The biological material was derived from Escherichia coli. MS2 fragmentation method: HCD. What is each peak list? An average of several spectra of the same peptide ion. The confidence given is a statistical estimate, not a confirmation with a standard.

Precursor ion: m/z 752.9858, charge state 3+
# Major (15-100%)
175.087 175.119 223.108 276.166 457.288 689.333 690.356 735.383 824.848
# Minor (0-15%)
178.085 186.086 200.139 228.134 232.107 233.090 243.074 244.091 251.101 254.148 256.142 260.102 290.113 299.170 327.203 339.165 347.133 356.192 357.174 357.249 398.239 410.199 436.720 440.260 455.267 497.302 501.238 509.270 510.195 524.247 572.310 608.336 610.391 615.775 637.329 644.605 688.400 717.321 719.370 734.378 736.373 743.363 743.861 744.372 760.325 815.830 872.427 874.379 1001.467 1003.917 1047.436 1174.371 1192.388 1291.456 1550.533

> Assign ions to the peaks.
* 175.119 = y1 +R
* 457.288 = y4 +PGK
* 572.310 = y5 +D
* 735.383 = y6 +Y
* 872.427 = y7 +H
* 436.720 = y7++
* 1001.467 = y8 +E
* 501.238 = y8++
* 615.775 = y10++ +ND
* 760.325 = y13++ +SSD
* 824.848 = y14++ +E
* 874.379 = y15++ +V
* 1003.917 = y17++ +G[+15.9949]W
* 1047.436 = y18++ +S
* 251.101 = b2 +YS
* 510.195 = b4 +G[+15.9949]W
* 440.260 = y4-NH3
* 815.830 = y14-H2O++
* 233.090 = b2-H2O
* 223.108 = a2
* 232.107 = internal G[+15.9949]W-CO
* 260.102 = internal G[+15.9949]W
* 347.133 = internal SG[+15.9949]W

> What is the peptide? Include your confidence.
YSG[+15.9949]WVESSDNDEHYDPGKR, confident

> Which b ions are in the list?
b2 and b4.

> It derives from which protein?
Protease 7 (ompT, P09169), residues 220 to 238.

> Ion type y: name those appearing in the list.
y1, y4, y5, y6, y7, y8, y10, y13, y14, y15, y17 and y18.